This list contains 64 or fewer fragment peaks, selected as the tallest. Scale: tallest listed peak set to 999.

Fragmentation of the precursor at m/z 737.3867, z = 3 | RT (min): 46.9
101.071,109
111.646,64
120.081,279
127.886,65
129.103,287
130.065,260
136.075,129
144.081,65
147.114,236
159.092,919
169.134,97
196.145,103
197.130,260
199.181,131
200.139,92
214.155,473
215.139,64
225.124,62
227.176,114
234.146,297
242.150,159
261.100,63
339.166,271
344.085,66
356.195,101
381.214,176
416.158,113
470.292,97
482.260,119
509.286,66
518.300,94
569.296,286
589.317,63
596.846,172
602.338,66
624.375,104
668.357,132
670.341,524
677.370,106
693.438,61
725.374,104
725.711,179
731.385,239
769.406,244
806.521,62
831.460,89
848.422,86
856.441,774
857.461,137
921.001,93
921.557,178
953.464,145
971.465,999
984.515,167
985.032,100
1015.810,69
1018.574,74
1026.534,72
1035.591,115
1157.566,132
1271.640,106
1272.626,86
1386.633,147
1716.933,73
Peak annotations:
- 101.071: a1+
- 120.081: imm. F
- 129.103: y1-H2O+
- 147.114: y1+
- 159.092: imm. W
- 199.181: int. LL-CO
- 214.155: a2+
- 225.124: b2-NH3+
- 227.176: int. LL
- 234.146: y2+
- 242.150: b2+
- 339.166: b3-NH3+
- 356.195: b3+
- 381.214: y3+
- 416.158: int. DNW
- 482.260: y4+
- 518.300: b9-NH3++
- 569.296: y5+
- 668.357: b11-H2O++
- 670.341: y6+
- 677.370: b11++
- 693.438: b6-NH3+
- 731.385: precursor-NH3+++
- 769.406: y7+
- 806.521: b7-NH3+
- 856.441: y8+
- 921.557: b8-NH3+
- 953.464: y9-H2O+
- 971.465: y9+
- 984.515: y17++
- 1035.591: b9-NH3+
- 1157.566: y10+
- 1386.633: y12+
Top hit: QLNLKLLDNWDSVTSTFSK isolated at M+1
Confidence: 0.90
Competing matches: nothing close
Calculated mass: 2208.1426 Da
Bonds covered: 13 of 18
From protein: Apolipoprotein A-I (APOA1, P02647)
Residues whose order the peaks leave open: Q1-L2, L4-L7, D8-N9

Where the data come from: The sample material stems from Homo sapiens. The proteins were cleaved with trypsin. Fragmentation: HCD.